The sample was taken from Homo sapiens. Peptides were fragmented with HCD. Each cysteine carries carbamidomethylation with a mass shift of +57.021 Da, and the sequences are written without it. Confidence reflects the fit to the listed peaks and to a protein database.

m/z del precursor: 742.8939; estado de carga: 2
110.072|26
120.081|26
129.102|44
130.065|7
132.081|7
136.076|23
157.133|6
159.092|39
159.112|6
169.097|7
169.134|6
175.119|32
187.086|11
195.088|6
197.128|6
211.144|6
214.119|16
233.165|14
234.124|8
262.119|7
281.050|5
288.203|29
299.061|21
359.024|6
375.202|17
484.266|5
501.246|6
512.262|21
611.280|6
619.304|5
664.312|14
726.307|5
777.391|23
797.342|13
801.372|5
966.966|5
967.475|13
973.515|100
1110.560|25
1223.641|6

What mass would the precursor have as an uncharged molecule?
Subtract 1.00728 from the m/z and multiply the result by 2: 1483.773 Da.

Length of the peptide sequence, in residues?
11 residues in total.

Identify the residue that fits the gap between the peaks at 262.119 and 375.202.
Measured gap 113.083 versus residue mass 113.084: a match to leucine or isoleucine (L/I).

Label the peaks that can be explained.
175.119 is y1, 501.246 is y3, 664.312 is y4, 777.391 is y5, 973.515 is y7, 1110.560 is y8, 262.119 is b2, 375.202 is b3, 512.262 is b4, 234.124 is a2, 484.266 is a4, 169.134 is int. PV-CO, 197.128 is int. PV, 110.072 is imm. H, 120.081 is imm. F, 136.076 is imm. Y

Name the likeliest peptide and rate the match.
NFLHPVIYYYR (highly likely)